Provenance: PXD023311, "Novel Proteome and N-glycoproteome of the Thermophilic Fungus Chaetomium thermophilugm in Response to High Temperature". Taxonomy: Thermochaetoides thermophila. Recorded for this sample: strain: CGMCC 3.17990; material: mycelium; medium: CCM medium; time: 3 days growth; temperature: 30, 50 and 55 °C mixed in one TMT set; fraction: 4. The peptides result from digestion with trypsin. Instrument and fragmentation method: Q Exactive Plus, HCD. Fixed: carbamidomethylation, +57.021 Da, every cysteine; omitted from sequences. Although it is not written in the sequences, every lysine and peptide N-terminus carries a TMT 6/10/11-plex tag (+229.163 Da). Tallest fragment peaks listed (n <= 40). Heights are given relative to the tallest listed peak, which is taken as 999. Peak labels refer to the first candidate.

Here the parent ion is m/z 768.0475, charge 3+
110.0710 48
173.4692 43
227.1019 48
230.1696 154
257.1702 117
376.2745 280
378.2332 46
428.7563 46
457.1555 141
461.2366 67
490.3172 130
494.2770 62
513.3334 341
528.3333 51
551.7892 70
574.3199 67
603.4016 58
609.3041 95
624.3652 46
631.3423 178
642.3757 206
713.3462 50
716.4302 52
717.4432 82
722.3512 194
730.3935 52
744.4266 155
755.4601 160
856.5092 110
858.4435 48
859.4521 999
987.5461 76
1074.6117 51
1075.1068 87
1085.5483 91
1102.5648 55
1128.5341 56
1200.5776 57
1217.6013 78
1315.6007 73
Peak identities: 376.2745 -> y1 | 513.3334 -> y2 | 257.1702 -> y2++ | 642.3757 -> y3 | 755.4601 -> y4 | 378.2332 -> y4++ | 856.5092 -> y5 | 428.7563 -> y5++ | 987.5461 -> y6 | 494.2770 -> y6++ | 1102.5648 -> y7 | 551.7892 -> y7++ | 1217.6013 -> y8 | 609.3041 -> y8++ | 722.3512 -> y10++ | 461.2366 -> b2 | 574.3199 -> b3 | 631.3423 -> b4 | 744.4266 -> b5 | 859.4521 -> b6 | 1085.5483 -> b8 | 1200.5776 -> b9 | 1315.6007 -> b10 | 624.3652 -> y3-H2O | 713.3462 -> y10-H2O++ | 716.4302 -> a5 | 227.1019 -> PE internal | 457.1555 -> DPEN(deam) internal | 110.0710 -> imm(H) | 230.1696 -> intact tag
Sequence: ACLGLDPEN(deam)DMTLEHK (90%)
Modified residues: deamidation on N9
Formula: C92[13C]8H162N22[15N]2O33S2
Matched intensity: 86%
Bonds covered: 13 of 15
Protein: inositol-3-phosphate synthase (CTHT_0052500, G0SDP4)
Position in protein: 535-550
Measured neutral mass: 2301.121 Da
Order not shown by the fragments: A1-C2, P7-E8